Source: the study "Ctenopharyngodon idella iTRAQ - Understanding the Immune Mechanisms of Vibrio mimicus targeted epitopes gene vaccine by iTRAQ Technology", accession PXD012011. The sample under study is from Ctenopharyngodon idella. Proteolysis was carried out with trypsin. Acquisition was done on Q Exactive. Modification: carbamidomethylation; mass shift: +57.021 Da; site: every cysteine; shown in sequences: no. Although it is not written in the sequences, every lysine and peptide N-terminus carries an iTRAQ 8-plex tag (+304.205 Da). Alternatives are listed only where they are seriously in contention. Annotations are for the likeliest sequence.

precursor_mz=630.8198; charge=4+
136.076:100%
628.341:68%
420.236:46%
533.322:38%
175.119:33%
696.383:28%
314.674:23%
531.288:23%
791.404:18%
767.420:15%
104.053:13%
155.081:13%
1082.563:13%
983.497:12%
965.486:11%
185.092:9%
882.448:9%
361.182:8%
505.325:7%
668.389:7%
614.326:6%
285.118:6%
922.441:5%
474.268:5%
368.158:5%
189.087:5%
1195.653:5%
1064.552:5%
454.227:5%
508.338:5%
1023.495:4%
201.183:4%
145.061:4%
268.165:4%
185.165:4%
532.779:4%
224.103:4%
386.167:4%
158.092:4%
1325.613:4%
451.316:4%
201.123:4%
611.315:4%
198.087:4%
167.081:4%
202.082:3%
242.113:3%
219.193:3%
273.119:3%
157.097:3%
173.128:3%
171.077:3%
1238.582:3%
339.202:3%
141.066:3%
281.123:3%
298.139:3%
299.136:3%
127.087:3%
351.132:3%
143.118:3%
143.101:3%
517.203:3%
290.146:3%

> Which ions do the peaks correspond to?
175.12 [y1], 290.15 [y2], 361.18 [y3], 474.27 [y4], 531.29 [y5], 628.34 [y6], 314.67 [y6 2+], 791.40 [y7], 922.44 [y8], 1023.50 [y9], 1238.58 [y12], 1325.61 [y13], 420.24 [b1], 533.32 [b2], 696.38 [b3], 767.42 [b4], 882.45 [b5], 983.50 [b6], 1082.56 [b7], 1195.65 [b8], 158.09 [y1-NH3], 273.12 [y2-NH3], 611.32 [y6-NH3], 965.49 [b6-H2O], 1064.55 [b7-H2O], 505.33 [a2], 668.39 [a3], 127.09 [internal PG-CO], 145.06 [internal SG], 155.08 [internal PG], 173.13 [internal TV-CO], 201.12 [internal TV], 202.08 [internal SGG], 268.17 [internal PGI], 339.20 [internal PGIA], 454.23 [internal PGIAD], 104.05 [immonium M], 136.08 [immonium Y]

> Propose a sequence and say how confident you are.
DLYAN[Deamidated]TVLSGGTTMYPGIADR, 99%

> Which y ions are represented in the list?
y1, y2, y3, y4, y5, y6, y7, y8, y9, y12 and y13.